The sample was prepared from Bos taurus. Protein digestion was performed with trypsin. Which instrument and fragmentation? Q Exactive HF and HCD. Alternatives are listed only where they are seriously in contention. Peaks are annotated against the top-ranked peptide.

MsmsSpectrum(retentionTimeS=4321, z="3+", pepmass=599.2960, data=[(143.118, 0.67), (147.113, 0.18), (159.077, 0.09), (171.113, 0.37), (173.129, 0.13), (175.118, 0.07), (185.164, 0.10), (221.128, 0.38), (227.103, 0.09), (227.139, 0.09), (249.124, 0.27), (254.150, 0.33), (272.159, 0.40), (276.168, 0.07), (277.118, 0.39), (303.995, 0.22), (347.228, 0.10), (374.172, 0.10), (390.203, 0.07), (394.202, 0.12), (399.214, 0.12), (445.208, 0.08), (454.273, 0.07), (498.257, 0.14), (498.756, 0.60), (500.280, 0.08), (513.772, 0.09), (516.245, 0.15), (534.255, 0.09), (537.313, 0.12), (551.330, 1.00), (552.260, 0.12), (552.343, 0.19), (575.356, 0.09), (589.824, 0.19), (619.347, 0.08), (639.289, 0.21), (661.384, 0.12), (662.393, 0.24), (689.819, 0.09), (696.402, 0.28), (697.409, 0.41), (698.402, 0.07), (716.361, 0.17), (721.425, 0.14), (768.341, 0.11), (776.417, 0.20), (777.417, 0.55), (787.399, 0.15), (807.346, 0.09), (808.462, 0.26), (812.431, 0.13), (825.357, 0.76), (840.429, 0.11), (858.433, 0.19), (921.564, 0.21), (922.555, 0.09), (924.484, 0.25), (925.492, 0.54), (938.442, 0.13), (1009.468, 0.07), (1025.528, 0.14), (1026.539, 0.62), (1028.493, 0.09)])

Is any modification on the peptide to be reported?
No, nothing to report.

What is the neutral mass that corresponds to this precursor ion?
First m/z − 1.00728, then × 3: 1794.866 Da.

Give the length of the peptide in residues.
The peptide is 19 residues long.

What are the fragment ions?
147.113 → y1
552.260 → y6
639.289 → y7
768.341 → y8
825.357 → y9
938.442 → y10
1009.468 → y11
159.077 → b2
272.159 → b3
716.361 → b7
787.399 → b8
858.433 → b9
390.203 → y4-H2O
534.255 → y6-H2O
807.346 → y9-H2O
254.150 → b3-H2O
840.429 → b9-H2O
374.172 → internal PEF
445.208 → internal APEF
516.245 → internal PEFAA

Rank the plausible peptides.
TGLAPEFAALGESGSSSSK
Match probability: 99%
Not ruled out: none